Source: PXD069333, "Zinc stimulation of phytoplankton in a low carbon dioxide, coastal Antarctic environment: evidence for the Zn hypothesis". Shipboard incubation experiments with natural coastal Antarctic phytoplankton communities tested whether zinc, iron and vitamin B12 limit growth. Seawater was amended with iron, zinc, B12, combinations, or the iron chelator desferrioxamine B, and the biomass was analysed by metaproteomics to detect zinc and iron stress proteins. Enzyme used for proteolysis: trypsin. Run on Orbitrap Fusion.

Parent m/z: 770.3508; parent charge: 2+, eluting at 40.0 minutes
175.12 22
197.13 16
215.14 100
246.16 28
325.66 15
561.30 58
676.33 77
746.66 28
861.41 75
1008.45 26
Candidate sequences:
1. ELSTTM(ox)NADESVAR [90%]
Modified residues: oxidation on M6
Theoretical neutral mass: 1538.6883 Da
Intensity explained: 87%
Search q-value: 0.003
Measured neutral mass: 1538.687 Da
Labelled peaks:
* 215.14 = a2
* 676.33 = y6
* 861.41 = y8
* 561.30 = y5
* 246.16 = y2
* 1008.45 = y9
* 175.12 = y1